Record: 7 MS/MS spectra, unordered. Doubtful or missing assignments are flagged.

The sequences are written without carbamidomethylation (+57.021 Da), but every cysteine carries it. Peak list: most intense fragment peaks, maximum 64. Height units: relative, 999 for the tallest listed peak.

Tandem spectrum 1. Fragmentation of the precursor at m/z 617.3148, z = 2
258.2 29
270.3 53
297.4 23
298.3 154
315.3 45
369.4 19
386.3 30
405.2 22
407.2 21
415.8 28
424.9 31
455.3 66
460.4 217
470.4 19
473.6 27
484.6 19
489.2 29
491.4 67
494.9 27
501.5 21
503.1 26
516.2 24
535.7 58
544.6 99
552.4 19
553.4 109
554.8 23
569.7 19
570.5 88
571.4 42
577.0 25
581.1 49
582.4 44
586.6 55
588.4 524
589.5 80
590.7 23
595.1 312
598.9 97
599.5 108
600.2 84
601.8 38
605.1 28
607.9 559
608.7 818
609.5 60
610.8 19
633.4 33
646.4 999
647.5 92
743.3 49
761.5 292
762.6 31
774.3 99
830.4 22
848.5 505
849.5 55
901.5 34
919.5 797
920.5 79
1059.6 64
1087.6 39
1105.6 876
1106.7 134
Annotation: y2-H2O (270.3); b2-NH3 (298.3); b2 (315.3); b3-NH3 (369.4); b3 (386.3); y8²⁺ (424.9); b4-H2O (455.3); y4 (460.4); y10-H2O²⁺ (544.6); y10²⁺ (553.4); b5-H2O (570.5); b5 (588.4); prec-H2O²⁺ (608.7); y6 (646.4); y6 13C (647.5); y7-H2O (743.3); y7 (761.5); y7 13C (762.6); b7 (774.3); y8-H2O (830.4); y8 (848.5); y8 13C (849.5); y9-H2O (901.5); y9 (919.5); y9 13C (920.5); b10 (1059.6); y10-H2O (1087.6); y10 (1105.6); y10 13C (1106.7)
Matches:
1. KWASN(+0.98)GETALR 99%
Backbone bonds with an ion: 7 of 10 | Observed mass: 1232.615 Da

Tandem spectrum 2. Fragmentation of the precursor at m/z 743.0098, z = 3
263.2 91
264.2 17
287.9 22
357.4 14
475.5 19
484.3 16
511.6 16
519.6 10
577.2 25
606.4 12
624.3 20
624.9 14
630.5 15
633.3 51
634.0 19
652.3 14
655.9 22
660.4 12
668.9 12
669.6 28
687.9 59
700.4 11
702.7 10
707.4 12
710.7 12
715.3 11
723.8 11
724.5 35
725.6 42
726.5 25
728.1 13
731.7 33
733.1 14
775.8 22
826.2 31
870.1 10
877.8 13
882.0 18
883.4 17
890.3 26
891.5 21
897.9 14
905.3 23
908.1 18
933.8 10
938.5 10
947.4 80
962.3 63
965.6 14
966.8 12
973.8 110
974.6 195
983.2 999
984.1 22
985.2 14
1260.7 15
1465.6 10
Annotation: y2 (263.2); y5 (577.2); b12-H2O²⁺ (624.3); b12²⁺ (633.3); b15²⁺ (826.2); b17²⁺ (947.4); y8 (962.3); b18-H2O²⁺ (973.8); b18²⁺ (983.2)
Matches:
1. EHQGTIDWAGGLAQWDQAPF 90%
Backbone bonds with an ion: 4 of 19 | Observed mass: 2226.008 Da | Specificity: one end was not made by the enzyme

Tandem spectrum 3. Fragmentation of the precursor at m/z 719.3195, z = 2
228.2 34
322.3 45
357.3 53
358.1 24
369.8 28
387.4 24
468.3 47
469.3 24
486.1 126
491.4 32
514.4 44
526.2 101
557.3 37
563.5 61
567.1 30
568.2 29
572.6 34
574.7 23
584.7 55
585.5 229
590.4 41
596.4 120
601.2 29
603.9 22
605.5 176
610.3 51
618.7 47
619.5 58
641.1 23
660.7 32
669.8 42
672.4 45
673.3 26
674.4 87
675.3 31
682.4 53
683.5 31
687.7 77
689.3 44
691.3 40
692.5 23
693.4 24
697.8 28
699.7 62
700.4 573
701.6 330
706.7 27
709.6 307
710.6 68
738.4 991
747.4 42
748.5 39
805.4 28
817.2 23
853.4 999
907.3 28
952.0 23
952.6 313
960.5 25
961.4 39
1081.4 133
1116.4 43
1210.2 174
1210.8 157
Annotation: b2 (228.2); y2 (322.3); b3 (357.3); b4-H2O (468.3); b4 (486.1); y4 (526.2); a5 (557.3); b5 (585.5); a6 (672.4); b6-H2O (682.4); b6 (700.4); b6 13C (701.6); y6 (738.4); y7 (853.4); y8 (952.6); y9 (1081.4); b10 (1116.4); y10 (1210.2)
Matches:
1. VQQ(+0.98)EVDPDGM(+15.99)FR 90%
2. VQ(+0.98)QEVDPDGM(+15.99)FR 5%
The peaks do not settle the modification site.
Backbone bonds with an ion: 7 of 11 | Observed mass: 1436.624 Da

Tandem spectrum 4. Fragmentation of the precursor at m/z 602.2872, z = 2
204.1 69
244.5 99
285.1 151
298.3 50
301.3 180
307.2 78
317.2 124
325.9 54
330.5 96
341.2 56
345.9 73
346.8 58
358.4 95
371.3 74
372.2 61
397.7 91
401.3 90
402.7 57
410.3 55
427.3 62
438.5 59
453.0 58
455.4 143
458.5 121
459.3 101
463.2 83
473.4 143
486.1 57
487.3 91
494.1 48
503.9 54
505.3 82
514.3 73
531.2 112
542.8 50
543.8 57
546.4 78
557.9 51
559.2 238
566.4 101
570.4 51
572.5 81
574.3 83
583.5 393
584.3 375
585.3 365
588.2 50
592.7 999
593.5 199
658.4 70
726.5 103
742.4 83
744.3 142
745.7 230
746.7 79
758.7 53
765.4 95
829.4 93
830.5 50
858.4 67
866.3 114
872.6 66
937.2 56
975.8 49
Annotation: y3 (330.5); y4 (401.3); y5 (458.5); b5 (546.4); y8 (745.7)
Matches:
1. MDVISVTGASSH 85%
Backbone bonds with an ion: 5 of 11 | Observed mass: 1202.560 Da | Specificity: one end was not made by the enzyme

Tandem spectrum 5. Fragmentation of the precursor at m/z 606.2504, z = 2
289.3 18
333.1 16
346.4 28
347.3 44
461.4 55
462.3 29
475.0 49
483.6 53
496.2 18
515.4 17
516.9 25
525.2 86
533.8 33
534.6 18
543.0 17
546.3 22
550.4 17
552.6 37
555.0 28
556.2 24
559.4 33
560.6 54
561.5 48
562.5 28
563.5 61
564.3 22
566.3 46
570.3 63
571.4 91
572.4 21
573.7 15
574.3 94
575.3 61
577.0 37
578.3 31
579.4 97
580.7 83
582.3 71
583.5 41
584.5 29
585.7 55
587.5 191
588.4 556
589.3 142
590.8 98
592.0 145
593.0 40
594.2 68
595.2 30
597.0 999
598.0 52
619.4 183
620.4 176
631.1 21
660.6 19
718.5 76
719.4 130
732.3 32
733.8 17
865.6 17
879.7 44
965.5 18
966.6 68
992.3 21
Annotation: y3 (347.3); y5-NH3 (546.3); y5 (563.5); b6-H2O (574.3); prec-H2O²⁺ (597.0); y7 (719.4); y9 (966.6)
Matches:
1. SGTSCVGTDGN(+0.98)R 90%
Backbone bonds with an ion: 4 of 11 | Observed mass: 1210.486 Da

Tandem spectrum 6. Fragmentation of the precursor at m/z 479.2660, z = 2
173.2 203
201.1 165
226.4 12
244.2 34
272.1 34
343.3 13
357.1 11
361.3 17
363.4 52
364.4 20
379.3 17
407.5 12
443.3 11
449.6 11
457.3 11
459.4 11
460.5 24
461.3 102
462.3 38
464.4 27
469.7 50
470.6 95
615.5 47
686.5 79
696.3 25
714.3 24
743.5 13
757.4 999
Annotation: a2 (173.2); b2 (201.1); b3 (272.1); prec-H2O²⁺ (470.6); y5 (615.5); b7-H2O (696.3); b7 (714.3); y7 (757.4)
Matches:
1. TVAAEELPK 99%
Backbone bonds with an ion: 4 of 8 | Observed mass: 956.517 Da | Specificity: one end was not made by the enzyme

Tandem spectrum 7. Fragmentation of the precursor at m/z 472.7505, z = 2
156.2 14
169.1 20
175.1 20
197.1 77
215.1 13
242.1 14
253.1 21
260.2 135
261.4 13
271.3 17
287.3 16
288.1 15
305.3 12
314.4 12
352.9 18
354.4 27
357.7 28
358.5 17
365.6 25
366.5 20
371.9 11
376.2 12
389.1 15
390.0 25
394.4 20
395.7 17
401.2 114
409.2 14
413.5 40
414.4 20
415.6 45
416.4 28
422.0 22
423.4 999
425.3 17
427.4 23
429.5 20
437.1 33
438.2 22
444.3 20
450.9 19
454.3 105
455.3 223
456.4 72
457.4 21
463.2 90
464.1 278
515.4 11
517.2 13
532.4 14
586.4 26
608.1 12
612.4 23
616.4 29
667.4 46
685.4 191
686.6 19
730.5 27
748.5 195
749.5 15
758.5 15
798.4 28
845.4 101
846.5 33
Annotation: a2 (169.1); b2 (197.1); y2 (260.2); y7²⁺ (423.4); b6-H2O (667.4); b6 (685.4); b6 13C (686.6); y6-H2O (730.5); y6 (748.5); y6 13C (749.5); b7 (798.4); y7 (845.4); y7 13C (846.5)
Matches:
1. VPSEE(+14.02)EIK 55%
2. VPSE(+14.02)EEIK 30%
3. VPSEEE(+14.02)IK 5%
The peaks do not settle the modification site.
Observed mass: 943.486 Da

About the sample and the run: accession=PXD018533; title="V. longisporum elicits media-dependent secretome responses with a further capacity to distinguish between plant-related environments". The specimen is from Verticillium longisporum. The proteins were cleaved with trypsin. MS instrument: LTQ Orbitrap Velos | fragmentation: CID. The fragment scans are low resolution (about ±0.5 m/z).